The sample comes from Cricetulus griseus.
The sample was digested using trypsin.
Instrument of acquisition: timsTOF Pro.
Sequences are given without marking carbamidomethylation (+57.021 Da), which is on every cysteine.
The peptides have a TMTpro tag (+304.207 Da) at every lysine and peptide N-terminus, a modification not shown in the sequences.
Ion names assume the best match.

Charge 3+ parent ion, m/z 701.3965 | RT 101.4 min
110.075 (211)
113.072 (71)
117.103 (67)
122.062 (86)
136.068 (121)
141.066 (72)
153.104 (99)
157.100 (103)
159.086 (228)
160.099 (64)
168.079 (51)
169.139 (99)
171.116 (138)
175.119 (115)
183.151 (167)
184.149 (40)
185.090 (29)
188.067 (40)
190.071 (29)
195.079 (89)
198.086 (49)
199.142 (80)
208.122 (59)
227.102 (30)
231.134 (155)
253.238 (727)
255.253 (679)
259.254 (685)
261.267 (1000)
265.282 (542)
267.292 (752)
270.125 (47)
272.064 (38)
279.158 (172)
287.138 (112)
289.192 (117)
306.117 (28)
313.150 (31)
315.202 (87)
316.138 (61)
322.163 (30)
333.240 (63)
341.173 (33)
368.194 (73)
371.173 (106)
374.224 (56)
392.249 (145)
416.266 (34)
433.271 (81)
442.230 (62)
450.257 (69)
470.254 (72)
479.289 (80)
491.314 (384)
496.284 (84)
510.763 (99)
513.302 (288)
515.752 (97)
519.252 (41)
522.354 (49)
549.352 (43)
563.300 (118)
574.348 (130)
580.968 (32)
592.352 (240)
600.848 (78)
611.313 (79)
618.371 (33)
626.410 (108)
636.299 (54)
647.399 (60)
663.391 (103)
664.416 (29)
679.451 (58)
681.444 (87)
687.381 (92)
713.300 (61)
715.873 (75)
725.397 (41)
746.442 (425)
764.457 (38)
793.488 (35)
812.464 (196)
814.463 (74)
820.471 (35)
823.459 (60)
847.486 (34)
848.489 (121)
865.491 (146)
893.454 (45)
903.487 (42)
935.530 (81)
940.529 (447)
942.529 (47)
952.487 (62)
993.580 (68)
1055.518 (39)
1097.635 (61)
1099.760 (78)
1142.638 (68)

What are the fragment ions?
{"y_1+ +R": 175.119, "y_3+ +LQ": 416.266, "y_5+ +IP": 626.410, "y_7+ +GE": 812.464, "y_8+ +Q": 940.529, "b_1+ +S": 392.249, "b_2+ +V": 491.314, "b_3+ +T": 592.352, "b_4+ +A": 663.391, "b_5+ +T": 764.457, "b_6+ +T": 865.491, "y_4-NH3+": 496.284, "b_3-H2O+": 574.348, "b_5-H2O+": 746.442, "b_6-H2O+": 847.486}

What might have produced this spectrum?
1. SVTATTPTVQGEIPLQR - 99%

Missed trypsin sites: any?
No missed cleavages.

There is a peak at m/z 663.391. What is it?
The annotation at m/z 663.391 is b_4+, which stands for the first 4 residues (SVTA), charge 1+.